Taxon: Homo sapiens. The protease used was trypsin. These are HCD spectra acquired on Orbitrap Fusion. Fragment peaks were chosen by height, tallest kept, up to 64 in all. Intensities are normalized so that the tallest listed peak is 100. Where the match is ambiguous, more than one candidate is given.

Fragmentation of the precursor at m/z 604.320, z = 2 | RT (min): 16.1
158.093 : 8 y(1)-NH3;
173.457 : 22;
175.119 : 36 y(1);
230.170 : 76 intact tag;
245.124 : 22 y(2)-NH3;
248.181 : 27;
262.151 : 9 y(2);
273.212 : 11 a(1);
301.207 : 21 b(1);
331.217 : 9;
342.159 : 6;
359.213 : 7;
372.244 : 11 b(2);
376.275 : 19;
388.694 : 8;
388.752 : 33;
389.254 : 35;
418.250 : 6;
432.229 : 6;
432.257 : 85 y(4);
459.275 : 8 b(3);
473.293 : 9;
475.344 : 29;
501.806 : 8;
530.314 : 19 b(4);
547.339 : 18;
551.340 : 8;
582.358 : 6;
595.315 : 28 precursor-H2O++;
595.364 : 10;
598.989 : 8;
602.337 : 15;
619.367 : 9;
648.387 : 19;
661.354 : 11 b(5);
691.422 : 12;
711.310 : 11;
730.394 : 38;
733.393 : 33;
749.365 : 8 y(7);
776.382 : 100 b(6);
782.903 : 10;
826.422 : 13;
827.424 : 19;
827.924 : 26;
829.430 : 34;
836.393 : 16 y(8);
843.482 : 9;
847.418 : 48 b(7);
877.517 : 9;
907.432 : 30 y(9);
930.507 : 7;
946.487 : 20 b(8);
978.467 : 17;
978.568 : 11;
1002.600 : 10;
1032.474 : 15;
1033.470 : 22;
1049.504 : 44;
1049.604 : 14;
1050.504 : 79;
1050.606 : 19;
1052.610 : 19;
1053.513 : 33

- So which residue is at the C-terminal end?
  Arginine, i.e. R.

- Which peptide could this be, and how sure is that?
  [TMT6plex]-AASAMDAVSR
P(correct): 0.99
Next best: none

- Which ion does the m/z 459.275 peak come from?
  m/z 459.275: b(3), the first 3 residues (AAS), charge 1+.